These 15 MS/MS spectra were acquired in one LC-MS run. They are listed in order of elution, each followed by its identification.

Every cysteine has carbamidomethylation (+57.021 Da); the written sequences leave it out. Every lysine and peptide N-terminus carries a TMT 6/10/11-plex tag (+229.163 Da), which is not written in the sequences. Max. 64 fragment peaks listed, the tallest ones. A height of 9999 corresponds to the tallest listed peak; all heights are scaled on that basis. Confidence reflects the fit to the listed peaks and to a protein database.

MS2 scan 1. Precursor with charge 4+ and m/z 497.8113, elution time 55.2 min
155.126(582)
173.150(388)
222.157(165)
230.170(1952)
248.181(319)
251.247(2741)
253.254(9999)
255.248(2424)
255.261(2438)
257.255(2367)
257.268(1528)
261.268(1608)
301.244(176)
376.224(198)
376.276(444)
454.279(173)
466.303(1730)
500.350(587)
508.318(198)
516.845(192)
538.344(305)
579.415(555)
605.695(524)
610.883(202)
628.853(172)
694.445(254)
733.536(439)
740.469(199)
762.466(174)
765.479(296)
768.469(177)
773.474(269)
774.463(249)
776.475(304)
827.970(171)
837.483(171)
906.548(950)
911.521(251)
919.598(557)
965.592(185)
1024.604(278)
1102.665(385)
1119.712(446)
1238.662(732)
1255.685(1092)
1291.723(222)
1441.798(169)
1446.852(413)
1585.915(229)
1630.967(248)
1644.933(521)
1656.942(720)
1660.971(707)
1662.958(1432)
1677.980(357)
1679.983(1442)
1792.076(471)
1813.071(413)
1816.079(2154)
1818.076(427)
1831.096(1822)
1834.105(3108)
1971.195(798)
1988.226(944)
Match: RRPETSLADKK, 0.90
Matched peaks: 376.28 = y1, 733.54 = y2, 919.60 = y4, 516.85 = y5^2, 1119.71 = y6, 610.88 = y7^2, 1446.85 = y9, 768.47 = b4, 1255.69 = b9, 376.22 = b4-NH3^2, 1238.66 = b9-NH3, 740.47 = a4, 1988.23 = parent, 230.17 = whole tag

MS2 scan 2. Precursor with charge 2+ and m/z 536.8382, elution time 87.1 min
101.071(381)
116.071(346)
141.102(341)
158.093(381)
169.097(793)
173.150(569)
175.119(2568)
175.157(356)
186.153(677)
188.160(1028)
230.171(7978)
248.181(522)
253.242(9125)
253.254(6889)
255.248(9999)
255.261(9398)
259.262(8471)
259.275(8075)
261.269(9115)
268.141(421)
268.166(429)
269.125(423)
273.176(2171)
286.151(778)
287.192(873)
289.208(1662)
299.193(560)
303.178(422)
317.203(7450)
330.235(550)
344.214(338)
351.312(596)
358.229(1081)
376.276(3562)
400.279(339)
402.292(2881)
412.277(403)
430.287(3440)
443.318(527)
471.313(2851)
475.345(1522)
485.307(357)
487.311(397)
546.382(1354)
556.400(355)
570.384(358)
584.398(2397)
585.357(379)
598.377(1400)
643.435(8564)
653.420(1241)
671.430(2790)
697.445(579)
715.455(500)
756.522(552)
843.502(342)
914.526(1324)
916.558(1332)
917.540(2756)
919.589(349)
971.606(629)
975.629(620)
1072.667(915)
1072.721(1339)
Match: GALLSVQR, 0.90
Matched peaks: 175.12 = y1, 303.18 = y2, 287.19 = b1, 358.23 = b2, 471.31 = b3, 584.40 = b4, 671.43 = b5, 158.09 = y1-NH3, 286.15 = y2-NH3, 653.42 = b5-H2O, 330.24 = a2, 443.32 = a3, 556.40 = a4, 643.44 = a5, 1072.67 = parent, 101.07 = imm(Q), 230.17 = whole tag

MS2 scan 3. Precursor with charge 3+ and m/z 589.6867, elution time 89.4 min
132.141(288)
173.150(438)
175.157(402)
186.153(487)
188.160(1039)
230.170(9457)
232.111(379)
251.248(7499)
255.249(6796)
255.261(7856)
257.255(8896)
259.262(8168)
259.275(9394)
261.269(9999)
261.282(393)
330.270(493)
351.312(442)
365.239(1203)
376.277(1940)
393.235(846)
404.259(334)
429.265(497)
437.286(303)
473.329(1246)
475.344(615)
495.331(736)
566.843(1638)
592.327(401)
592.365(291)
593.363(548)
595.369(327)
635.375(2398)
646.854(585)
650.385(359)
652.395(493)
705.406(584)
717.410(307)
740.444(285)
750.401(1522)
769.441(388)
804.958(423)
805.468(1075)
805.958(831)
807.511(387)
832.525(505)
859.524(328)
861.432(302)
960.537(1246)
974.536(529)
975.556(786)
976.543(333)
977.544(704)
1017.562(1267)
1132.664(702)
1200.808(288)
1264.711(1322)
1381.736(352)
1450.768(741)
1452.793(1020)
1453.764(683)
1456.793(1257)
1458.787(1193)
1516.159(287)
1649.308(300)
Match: YKGPIDCVK, 0.90
Matched peaks: 376.28 = y1, 475.34 = y2, 635.38 = y3, 750.40 = y4, 960.54 = y6, 1017.56 = y7, 393.24 = b1, 807.51 = b3, 404.26 = b3^2, 1132.66 = b6, 566.84 = b6^2, 646.85 = b7^2, 365.24 = a1, 230.17 = whole tag

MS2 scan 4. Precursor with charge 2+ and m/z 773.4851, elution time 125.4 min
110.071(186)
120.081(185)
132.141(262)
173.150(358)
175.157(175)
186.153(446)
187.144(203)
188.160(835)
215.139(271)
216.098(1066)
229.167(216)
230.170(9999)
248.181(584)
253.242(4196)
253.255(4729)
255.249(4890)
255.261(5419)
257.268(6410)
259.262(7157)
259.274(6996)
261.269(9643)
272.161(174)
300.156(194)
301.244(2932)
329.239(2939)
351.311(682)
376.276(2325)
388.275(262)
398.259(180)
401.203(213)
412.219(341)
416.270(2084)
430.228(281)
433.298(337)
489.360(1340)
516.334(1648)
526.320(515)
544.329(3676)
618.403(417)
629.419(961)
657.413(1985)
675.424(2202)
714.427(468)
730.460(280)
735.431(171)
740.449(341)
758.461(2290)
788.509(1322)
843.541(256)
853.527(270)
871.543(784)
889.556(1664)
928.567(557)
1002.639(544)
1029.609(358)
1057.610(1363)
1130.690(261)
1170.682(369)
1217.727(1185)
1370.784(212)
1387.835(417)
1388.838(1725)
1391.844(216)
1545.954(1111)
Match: VSQITLGEIK, 0.99
Matched peaks: 376.28 = y1, 489.36 = y2, 618.40 = y3, 675.42 = y4, 788.51 = y5, 889.56 = y6, 1002.64 = y7, 1130.69 = y8, 1217.73 = y9, 329.24 = b1, 416.27 = b2, 544.33 = b3, 657.41 = b4, 758.46 = b5, 871.54 = b6, 928.57 = b7, 1057.61 = b8, 1170.68 = b9, 398.26 = b2-H2O, 526.32 = b3-H2O, 740.45 = b5-H2O, 853.53 = b6-H2O, 301.24 = a1, 388.28 = a2, 516.33 = a3, 629.42 = a4, 1029.61 = a8, 1545.95 = parent, 272.16 = int TLG, 300.16 = int LGE, 401.20 = int TLGE, 430.23 = int SQIT, 230.17 = whole tag

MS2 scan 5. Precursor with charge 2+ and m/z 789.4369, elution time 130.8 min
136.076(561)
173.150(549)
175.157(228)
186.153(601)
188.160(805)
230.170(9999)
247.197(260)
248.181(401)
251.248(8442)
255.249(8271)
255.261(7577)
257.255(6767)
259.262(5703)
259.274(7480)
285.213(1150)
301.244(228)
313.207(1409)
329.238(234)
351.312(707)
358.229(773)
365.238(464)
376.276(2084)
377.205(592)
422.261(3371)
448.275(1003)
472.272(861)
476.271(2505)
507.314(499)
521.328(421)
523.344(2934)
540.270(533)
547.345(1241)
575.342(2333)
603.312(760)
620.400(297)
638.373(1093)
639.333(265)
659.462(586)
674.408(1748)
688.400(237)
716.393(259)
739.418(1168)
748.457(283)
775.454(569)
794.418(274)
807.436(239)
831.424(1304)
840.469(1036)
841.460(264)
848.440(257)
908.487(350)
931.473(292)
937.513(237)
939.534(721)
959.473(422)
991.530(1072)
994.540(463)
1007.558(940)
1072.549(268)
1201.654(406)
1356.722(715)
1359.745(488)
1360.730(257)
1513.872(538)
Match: M[+15.9949]YVVTTDFK, 0.90
Matched peaks: 376.28 = y1, 523.34 = y2, 638.37 = y3, 739.42 = y4, 840.47 = y5, 939.53 = y6, 1201.65 = y8, 377.21 = b1, 540.27 = b2, 639.33 = b3, 476.27 = b2-CH4SO, 575.34 = b3-CH4SO, 674.41 = b4-CH4SO, 775.45 = b5-CH4SO, 991.53 = b7-CH4SO, 136.08 = imm(Y), 230.17 = whole tag

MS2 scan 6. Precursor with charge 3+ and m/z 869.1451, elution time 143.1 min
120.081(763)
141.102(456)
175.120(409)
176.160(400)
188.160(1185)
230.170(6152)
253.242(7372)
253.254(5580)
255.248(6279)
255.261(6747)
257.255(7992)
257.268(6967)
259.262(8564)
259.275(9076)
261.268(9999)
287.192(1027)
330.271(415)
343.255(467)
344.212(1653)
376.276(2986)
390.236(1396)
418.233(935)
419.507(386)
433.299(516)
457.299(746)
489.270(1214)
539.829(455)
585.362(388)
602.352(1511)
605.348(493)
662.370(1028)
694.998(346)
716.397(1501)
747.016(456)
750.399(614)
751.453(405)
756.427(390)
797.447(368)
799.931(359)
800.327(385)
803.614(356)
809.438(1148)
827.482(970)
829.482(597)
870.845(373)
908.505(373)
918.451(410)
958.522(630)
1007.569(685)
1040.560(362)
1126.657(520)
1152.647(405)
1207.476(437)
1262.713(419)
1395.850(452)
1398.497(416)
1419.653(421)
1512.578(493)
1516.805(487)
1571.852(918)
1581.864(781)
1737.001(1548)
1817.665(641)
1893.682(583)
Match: GMALNLERDNVGVVVFGNDK, 0.99
Matched peaks: 376.28 = y1, 605.35 = y3, 662.37 = y4, 809.44 = y5, 908.51 = y6, 1007.57 = y7, 287.19 = b1, 418.23 = b2, 489.27 = b3, 602.35 = b4, 716.40 = b5, 829.48 = b6, 958.52 = b7, 750.40 = b12^2, 799.93 = b13^2, 390.24 = a2, 120.08 = imm(F), 230.17 = whole tag

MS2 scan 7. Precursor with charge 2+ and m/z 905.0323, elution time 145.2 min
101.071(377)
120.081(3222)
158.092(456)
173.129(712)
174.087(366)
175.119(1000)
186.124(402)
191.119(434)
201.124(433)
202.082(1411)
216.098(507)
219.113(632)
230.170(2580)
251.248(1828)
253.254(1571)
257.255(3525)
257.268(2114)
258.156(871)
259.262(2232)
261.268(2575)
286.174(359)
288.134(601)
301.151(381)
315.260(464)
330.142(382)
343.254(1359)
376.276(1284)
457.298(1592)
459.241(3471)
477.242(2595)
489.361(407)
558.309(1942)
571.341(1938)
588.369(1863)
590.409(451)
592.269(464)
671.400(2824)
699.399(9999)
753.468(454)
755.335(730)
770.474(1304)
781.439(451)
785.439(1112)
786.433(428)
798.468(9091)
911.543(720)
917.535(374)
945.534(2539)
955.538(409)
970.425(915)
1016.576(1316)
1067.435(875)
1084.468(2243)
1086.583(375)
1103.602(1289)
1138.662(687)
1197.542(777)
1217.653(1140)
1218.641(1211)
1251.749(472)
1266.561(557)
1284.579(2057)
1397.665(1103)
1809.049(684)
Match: NDVLNLGTYTLK, 0.99
Matched peaks: 376.28 = y1, 489.36 = y2, 590.41 = y3, 753.47 = y4, 911.54 = y6, 1138.66 = y8, 1251.75 = y9, 459.24 = b2, 558.31 = b3, 671.40 = b4, 785.44 = b5, 955.54 = b7, 1809.05 = parent, 230.17 = whole tag

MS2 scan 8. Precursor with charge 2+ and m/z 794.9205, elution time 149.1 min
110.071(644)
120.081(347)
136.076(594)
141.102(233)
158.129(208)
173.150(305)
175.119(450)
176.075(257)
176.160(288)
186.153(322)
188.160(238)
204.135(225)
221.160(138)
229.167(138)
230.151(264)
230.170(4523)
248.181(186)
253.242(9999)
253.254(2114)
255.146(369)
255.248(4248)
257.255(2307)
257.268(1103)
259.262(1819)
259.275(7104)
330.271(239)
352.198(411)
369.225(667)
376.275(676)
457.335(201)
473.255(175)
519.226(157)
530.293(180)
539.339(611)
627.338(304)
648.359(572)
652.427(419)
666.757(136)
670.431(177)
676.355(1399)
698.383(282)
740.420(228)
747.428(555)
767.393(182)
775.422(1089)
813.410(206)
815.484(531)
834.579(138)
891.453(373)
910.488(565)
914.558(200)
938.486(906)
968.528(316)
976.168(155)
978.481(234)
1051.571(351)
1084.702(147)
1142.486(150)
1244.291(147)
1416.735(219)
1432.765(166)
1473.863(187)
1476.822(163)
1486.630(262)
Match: WNFVDSIEPPR, 0.90
Matched peaks: 175.12 = y1, 369.23 = y3, 698.38 = y6, 813.41 = y7, 530.29 = b2, 891.45 = b5, 978.48 = b6, 255.15 = y2-NH3, 352.20 = y3-NH3, 120.08 = imm(F), 230.17 = whole tag

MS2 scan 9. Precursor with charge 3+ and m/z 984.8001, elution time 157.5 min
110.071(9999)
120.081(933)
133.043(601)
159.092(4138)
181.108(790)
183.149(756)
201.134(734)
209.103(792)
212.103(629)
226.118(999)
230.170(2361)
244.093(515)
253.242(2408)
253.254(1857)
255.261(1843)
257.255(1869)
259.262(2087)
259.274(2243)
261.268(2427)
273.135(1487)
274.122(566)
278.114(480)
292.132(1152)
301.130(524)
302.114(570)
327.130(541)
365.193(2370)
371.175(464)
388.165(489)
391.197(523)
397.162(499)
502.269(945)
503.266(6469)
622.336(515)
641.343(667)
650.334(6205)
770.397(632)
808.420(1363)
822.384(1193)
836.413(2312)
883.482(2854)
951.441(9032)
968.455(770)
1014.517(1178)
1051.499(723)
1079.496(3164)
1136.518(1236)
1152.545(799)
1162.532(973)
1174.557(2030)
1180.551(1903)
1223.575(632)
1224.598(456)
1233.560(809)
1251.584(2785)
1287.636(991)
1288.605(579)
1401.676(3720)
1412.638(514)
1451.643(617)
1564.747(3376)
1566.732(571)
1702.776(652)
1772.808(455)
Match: GTDFWDQTAHYNLCMPQRPICI, 0.99
Matched peaks: 292.13 = y2, 502.27 = y4, 883.48 = y7, 1014.52 = y8, 1174.56 = y9, 1287.64 = y10, 1401.68 = y11, 1564.75 = y12, 503.27 = b3, 650.33 = b4, 836.41 = b5, 951.44 = b6, 1079.50 = b7, 1180.55 = b8, 1251.58 = b9, 274.12 = y2-H2O, 641.34 = y5-NH3, 1162.53 = b8-H2O, 622.34 = a4, 808.42 = a5, 1051.50 = a7, 1152.55 = a8, 181.11 = int AH-CO, 209.10 = int AH, 226.12 = int PQ, 244.09 = int DQ, 273.14 = int HY-CO, 278.11 = int YN, 301.13 = int HY, 302.11 = int WD, 371.18 = int PIC, 388.17 = int NLC, 391.20 = int YNL, 110.07 = imm(H), 120.08 = imm(F), 133.04 = imm(C(cam)), 159.09 = imm(W), 230.17 = whole tag

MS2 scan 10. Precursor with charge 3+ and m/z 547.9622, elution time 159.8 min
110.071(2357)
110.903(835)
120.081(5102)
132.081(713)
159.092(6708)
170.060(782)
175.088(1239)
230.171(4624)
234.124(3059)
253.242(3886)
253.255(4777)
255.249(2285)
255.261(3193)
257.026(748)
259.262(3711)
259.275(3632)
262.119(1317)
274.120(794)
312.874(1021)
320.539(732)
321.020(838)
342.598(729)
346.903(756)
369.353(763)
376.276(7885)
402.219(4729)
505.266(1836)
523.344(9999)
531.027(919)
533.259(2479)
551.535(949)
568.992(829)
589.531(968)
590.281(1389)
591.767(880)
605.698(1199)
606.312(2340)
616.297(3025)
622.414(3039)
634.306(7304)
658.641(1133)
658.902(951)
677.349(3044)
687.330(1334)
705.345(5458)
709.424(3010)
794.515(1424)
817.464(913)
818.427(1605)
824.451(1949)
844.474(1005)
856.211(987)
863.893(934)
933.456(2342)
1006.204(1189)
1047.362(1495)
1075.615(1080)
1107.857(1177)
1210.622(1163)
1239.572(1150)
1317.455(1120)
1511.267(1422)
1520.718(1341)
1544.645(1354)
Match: GDMTAIDWFK, 0.99
Matched peaks: 376.28 = y1, 523.34 = y2, 709.42 = y3, 824.45 = y4, 402.22 = b2, 533.26 = b3, 634.31 = b4, 705.35 = b5, 818.43 = b6, 933.46 = b7, 616.30 = b4-H2O, 687.33 = b5-H2O, 505.27 = a3, 606.31 = a4, 677.35 = a5, 120.08 = imm(F), 159.09 = imm(W), 230.17 = whole tag

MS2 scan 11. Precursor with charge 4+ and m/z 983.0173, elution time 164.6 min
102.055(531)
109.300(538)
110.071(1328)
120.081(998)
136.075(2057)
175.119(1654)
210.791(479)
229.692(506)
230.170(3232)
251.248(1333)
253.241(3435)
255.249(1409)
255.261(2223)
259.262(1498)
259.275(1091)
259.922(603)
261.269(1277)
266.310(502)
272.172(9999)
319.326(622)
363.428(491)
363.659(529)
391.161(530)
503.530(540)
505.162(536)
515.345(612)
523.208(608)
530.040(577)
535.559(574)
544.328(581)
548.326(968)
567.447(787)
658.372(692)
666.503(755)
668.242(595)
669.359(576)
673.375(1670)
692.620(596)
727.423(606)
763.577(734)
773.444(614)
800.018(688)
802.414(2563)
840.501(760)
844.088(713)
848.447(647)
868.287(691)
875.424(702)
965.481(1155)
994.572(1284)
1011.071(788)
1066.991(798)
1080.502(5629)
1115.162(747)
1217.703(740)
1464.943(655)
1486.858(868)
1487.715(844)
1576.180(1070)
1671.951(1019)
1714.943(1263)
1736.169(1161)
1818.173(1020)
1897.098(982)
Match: LSNEEYDVSTDISMSGQKPVHLEALLNLDPR, 0.90
Matched peaks: 175.12 = y1, 272.17 = y2, 727.42 = y6, 840.50 = y7, 1486.86 = y13, 544.33 = b3, 673.38 = b4, 802.41 = b5, 965.48 = b6, 1080.50 = b7, 102.06 = imm(E), 110.07 = imm(H), 136.08 = imm(Y), 230.17 = whole tag

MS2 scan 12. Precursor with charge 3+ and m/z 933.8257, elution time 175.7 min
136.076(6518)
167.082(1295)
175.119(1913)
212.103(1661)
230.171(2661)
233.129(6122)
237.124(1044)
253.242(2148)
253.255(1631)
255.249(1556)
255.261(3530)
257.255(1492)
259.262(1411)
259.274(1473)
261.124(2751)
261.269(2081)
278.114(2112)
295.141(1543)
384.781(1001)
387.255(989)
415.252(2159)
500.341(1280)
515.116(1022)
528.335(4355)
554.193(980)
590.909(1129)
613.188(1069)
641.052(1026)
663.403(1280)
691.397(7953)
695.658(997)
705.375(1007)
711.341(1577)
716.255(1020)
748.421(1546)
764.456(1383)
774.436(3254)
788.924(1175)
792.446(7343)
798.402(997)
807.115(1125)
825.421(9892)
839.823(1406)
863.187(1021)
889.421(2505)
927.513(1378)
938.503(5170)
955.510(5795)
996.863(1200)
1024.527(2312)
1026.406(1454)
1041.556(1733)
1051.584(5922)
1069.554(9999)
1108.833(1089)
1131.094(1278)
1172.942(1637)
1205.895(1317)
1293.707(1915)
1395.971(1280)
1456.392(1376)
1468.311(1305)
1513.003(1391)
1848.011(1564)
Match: GQLYTYNPYIEIIIPNM[+15.9949]ENIR, 0.90
Matched peaks: 175.12 = y1, 889.42 = y7, 415.25 = b2, 528.34 = b3, 691.40 = b4, 792.45 = b5, 955.51 = b6, 1069.55 = b7, 825.42 = y7-CH4SO, 938.50 = y8-CH4SO, 1051.58 = y9-CH4SO, 774.44 = b5-H2O, 387.26 = a2, 500.34 = a3, 663.40 = a4, 764.46 = a5, 927.51 = a6, 1041.56 = a7, 136.08 = imm(Y), 230.17 = whole tag

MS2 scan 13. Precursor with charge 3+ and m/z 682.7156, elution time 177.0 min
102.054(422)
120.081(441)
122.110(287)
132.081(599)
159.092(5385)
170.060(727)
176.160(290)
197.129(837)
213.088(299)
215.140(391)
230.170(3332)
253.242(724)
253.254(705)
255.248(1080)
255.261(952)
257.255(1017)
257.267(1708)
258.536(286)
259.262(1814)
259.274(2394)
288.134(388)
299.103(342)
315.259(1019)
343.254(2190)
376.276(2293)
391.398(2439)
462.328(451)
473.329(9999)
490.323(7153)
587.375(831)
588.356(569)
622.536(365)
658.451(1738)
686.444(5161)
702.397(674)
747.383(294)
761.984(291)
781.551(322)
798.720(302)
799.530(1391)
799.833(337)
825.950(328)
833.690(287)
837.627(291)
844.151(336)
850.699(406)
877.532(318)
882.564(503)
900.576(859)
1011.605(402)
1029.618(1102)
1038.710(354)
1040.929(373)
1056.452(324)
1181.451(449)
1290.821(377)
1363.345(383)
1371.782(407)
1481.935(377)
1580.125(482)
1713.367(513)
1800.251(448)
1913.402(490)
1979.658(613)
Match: IFPVLTEWENDPK, 0.99
Matched peaks: 376.28 = y1, 473.33 = y2, 588.36 = y3, 702.40 = y4, 343.25 = b1, 490.32 = b2, 587.38 = b3, 686.44 = b4, 799.53 = b5, 900.58 = b6, 1029.62 = b7, 882.56 = b6-H2O, 1011.61 = b7-H2O, 315.26 = a1, 462.33 = a2, 658.45 = a4, 197.13 = int PV, 213.09 = int DP, 215.14 = int LT, 102.05 = imm(E), 120.08 = imm(F), 159.09 = imm(W), 230.17 = whole tag

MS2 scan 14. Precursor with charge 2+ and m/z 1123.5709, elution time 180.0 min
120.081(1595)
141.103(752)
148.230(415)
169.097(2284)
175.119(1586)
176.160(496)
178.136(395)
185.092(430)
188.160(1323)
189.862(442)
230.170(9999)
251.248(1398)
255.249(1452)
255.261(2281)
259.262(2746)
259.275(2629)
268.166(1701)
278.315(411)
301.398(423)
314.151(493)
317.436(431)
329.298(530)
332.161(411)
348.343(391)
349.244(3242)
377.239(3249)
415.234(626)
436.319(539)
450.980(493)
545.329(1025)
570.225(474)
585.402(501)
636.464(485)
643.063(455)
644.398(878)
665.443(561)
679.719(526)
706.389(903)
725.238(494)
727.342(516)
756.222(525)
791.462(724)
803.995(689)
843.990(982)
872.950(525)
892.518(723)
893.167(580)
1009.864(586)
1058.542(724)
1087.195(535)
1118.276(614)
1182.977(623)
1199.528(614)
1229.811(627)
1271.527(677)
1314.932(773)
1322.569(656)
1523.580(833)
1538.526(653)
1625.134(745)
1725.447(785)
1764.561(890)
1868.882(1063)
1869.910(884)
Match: FPAVFFTNEEESPSFIR, 0.90
Matched peaks: 175.12 = y1, 706.39 = y6, 1869.91 = y16, 377.24 = b1, 545.33 = b3, 644.40 = b4, 791.46 = b5, 349.24 = a1, 268.17 = int PAV, 314.15 = int PSF-H2O, 332.16 = int PSF, 415.23 = int PAVF, 120.08 = imm(F), 230.17 = whole tag

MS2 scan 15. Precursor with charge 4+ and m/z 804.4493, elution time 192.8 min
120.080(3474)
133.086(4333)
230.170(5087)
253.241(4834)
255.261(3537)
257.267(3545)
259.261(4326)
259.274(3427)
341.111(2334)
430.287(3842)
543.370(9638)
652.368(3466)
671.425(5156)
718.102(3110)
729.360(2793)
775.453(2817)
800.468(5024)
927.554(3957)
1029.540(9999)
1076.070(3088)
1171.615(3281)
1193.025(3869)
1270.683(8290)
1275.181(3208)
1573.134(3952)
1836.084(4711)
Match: SLLQENDLQYIATLIVEDGGSPPRK, 0.90
Matched peaks: 927.55 = y7, 1171.62 = y9, 430.29 = b2, 543.37 = b3, 671.43 = b4, 800.47 = b5, 1029.54 = b7, 1270.68 = b9, 230.17 = whole tag

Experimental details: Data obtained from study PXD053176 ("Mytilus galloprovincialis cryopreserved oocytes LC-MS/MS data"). Sampled organism(s): Mytilus galloprovincialis. Experimental condition: material: oocytes; multiplexed conditions: seawater control, DMSO 1.5 M, ethylene glycol 1.5 M, each cryoprotectant with flash freezing or monitored slow freezing; fraction: 6. The digesting enzyme was trypsin. The instrument was LTQ Orbitrap Elite.